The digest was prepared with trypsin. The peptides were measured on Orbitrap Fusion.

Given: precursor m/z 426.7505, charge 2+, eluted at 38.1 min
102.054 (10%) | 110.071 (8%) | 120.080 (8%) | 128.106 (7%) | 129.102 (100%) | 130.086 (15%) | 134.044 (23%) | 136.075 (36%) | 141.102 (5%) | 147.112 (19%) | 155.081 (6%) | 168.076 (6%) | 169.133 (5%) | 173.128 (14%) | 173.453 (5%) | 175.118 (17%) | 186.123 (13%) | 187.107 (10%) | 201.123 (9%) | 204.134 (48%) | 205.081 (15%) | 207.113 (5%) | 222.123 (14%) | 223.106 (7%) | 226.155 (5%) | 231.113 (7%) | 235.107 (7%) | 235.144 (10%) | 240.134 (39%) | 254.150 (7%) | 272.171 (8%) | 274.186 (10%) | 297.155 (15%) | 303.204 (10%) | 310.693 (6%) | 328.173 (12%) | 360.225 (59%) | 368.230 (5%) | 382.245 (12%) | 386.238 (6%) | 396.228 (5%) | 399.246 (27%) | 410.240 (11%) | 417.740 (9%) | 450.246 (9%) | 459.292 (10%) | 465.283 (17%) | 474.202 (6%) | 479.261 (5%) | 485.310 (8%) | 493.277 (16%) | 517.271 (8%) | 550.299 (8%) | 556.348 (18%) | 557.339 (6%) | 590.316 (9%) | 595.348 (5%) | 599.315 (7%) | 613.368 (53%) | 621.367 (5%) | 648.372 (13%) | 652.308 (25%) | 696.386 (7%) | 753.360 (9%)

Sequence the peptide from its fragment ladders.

The precursor is at m/z 426.7505, its charge is 2+, and its neutral mass is 851.486 Da.

y fragments, read from the C-terminus, starting with one water and one proton (19.018):
y1 147.112: +128.094 = K
y2 204.134: +57.022 = G
y3 303.204: +99.070 = V
y4 360.225: +57.021 = G
y5 459.292: +99.067 = V
y6 556.348: +97.056 = P
y7 613.368: +57.020 = G
End of the y ladder to MH+: 239.13 = a stretch that the mass alone does not identify

b series, N-terminal end first, starting from the mass of a proton (1.007):
b 240.134: +239.127 = a stretch that the mass alone does not identify
b 297.155: +57.021 = G
b 493.277: +196.122 = possibly P + V (order not shown)
b 550.299: +57.022 = G
Interval from the last b ion to the full peptide (MH+ less H2O): 284.18 = possibly K + R (order not shown)

Sequence with mass gaps: (239.127 Da)GPVGVGK.

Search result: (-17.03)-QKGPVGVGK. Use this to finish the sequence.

Gap 239.127 -> (-17.03)-QK (239.127)
The whole peptide comes to 851.487 Da, against 851.486 measured.

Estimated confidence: 99%
Peaks accounted for: 147.112: y1, 204.134: y2, 303.204: y3, 360.225: y4, 459.292: y5, 556.348: y6, 613.368: y7, 240.134: b2, 297.155: b3, 493.277: b5, 550.299: b6, 129.102: y1-18, 130.086: y1-17, 186.123: y2-18, 187.107: y2-17, 222.123: b2-18, 223.106: b2-17, 465.283: a5, 417.740: precursor-18(2+), 254.150: int. GPV, 382.245: int. KGPV, 410.240: int. PVGVG